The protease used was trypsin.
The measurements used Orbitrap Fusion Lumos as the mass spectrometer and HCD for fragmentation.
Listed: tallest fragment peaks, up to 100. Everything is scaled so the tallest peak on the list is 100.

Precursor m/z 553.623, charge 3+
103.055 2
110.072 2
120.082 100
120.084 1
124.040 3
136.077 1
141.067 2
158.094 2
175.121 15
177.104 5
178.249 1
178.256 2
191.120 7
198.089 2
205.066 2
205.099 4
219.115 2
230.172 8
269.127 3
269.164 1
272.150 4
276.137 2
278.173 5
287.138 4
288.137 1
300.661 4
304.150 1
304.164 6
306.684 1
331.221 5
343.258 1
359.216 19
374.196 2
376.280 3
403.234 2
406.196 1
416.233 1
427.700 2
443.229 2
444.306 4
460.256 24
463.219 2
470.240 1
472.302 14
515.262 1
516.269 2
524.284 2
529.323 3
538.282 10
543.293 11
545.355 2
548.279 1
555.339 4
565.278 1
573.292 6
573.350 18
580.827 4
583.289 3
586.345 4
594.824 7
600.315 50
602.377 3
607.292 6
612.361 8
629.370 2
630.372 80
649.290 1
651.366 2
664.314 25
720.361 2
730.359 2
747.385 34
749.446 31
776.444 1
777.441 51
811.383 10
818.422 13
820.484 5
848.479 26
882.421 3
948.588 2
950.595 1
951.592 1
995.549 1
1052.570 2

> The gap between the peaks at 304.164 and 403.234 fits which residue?
Observed difference: 99.070. Matching residue: valine (V). Residue mass: 99.068.

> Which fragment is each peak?
175.12: y1 +R
304.16: y2 +E
403.23: y3 +V
460.26: y4 +G
607.29: y5 +M(ox)
304.15: y5(2+)
664.31: y6 +G
811.38: y7 +F
406.20: y7(2+)
882.42: y8 +A
359.22: b1 +(tmt)-E
472.30: b2 +L
573.35: b3 +T
630.37: b4 +G
777.44: b5 +F
848.48: b6 +A
995.55: b7 +F
1052.57: b8 +G
158.09: y1-NH3
287.14: y2-NH3
443.23: y4-NH3
543.29: y5-CH4SO
272.15: y5-CH4SO(2+)
600.32: y6-CH4SO
747.39: y7-CH4SO
374.20: y7-CH4SO(2+)
818.42: y8-CH4SO
555.34: b3-H2O
612.36: b4-H2O
331.22: a1
444.31: a2
545.36: a3
602.38: a4
749.45: a5
820.48: a6
177.10: internal GF-CO
191.12: internal FA-CO
205.07: internal GM(ox)
205.10: internal GF
219.12: internal FA
276.14: internal GFA
120.08: imm. F
230.17: whole tag

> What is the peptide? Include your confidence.
(tmt)-ELTGFAFGM(ox)GVER (firm)

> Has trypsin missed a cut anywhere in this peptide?
There are none.